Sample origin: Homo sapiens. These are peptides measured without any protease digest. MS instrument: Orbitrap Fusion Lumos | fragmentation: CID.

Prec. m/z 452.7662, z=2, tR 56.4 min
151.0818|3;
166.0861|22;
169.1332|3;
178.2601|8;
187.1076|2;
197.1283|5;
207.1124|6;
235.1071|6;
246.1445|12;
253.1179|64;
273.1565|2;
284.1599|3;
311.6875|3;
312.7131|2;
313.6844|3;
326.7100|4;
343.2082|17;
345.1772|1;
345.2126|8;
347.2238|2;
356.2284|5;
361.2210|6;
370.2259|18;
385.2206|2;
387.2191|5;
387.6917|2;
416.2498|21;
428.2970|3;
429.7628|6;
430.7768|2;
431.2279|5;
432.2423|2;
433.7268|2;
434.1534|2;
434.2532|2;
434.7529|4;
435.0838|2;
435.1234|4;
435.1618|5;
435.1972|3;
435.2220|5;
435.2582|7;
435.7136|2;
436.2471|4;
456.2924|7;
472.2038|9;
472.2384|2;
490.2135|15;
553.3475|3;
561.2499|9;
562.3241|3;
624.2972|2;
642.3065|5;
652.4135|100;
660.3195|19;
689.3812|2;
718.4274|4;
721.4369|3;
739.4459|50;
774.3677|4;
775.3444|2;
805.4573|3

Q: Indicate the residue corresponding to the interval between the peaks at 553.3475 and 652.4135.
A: That is a gap of 99.0660, so it matches valine (V) (residue mass 99.0684).

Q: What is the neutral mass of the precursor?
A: With 1.00728 as the proton mass, (m/z − 1.00728) × 2 = 903.518 Da.

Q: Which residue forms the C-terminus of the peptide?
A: F (phenylalanine).

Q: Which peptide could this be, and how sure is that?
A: VSRIPVSF
Confidence: 99%

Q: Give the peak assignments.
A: b6 (652.41); y2 (253.12); b7 (739.45); y1 (166.09); b7^2+ (370.23); b3 (343.21); b4 (456.29); b7-H2O^2+ (361.22); y2-H2O (235.11); y4-H2O (431.23); internal PV (197.13); y6 (718.43); b6^2+ (326.71); a4 (428.30); b5 (553.35); y7 (805.46); y5 (562.32); b7-H2O (721.44); internal PVS (284.16); internal PV-CO (169.13); b2 (187.11)

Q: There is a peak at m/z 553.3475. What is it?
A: m/z 553.3475, ion b5, the first 5 residues (VSRIP), charge 1+.

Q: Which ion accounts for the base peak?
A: Ion: b6. m/z: 652.4135. Corresponds to the first 6 residues (VSRIPV), charge 1+.

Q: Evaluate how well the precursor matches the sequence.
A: 0.0 ppm, based on a calculated m/z of 452.7662.